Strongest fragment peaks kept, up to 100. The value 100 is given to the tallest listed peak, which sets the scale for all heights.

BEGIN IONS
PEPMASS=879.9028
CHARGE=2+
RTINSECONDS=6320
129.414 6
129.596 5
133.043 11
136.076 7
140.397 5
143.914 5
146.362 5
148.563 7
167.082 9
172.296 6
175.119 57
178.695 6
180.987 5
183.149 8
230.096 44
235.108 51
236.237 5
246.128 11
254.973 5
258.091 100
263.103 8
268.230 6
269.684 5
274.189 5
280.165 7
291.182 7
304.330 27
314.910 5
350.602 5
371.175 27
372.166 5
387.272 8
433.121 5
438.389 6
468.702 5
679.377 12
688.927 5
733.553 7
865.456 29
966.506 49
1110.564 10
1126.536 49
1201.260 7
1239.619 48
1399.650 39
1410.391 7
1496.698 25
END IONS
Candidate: DFPC[Carbamidomethyl]LC[Carbamidomethyl]TWYELVR
P(correct): 99%
Alternative assignments: none
Molecular formula: C80H115N19O22S2 | Error: +0.3 ppm | Intensity explained: 73% | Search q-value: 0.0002 | Observed mass: 1757.791 Da | Residues the ladder does not order: D1-F2, Y9-E10
Interpreted peaks:
* 133.043 = Imm-C(cam)
* 136.076 = Imm-Y
* 175.119 = y1
* 230.096 = int(PC[Carbamidomethyl]-CO)
* 235.108 = a2
* 258.091 = int(PC[Carbamidomethyl])
* 263.103 = b2
* 274.189 = y2
* 371.175 = int(PC[Carbamidomethyl]L)
* 387.272 = y3
* 679.377 = y5
* 865.456 = y6
* 966.506 = y7
* 1126.536 = y8
* 1239.619 = y9
* 1399.650 = y10
* 1496.698 = y11

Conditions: The protease here was trypsin. Acquisition instrument: Q Exactive.